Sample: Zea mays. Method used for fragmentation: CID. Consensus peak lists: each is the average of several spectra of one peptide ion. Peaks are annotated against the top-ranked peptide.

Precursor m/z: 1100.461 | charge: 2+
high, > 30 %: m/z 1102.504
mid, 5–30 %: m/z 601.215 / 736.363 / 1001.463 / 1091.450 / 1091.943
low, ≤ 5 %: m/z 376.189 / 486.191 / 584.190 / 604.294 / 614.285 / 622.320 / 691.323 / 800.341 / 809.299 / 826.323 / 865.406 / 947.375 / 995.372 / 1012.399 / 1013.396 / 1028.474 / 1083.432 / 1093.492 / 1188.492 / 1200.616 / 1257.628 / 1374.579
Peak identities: 376.189 = y3+ +NSR, 622.320 = y5+ +FV, 736.363 = y6+ +N, 865.406 = y7+ +E, 1028.474 = y8+ +Y, 1188.492 = y9+ +C[+57.0215], 1374.579 = y10+ +W, 800.341 = y12++ +PQ, 486.191 = b4+, 601.215 = b5+ +D, 826.323 = b7+ +PQ, 1012.399 = b8+ +W, 584.190 = b5-NH3+, 809.299 = b7-NH3+, 995.372 = b8-NH3+, 1091.450 = prec-H2O++, 1091.943 = prec-NH3++, 1013.396 = b8+ M+1
Interpretation: QNNEDPQWC[+57.0215]YENFVNSR
Probability correct: 99%
Modifications: carbamidomethylation on C9
Calculated mass: 2198.9076 Da
Intensity explained: 37%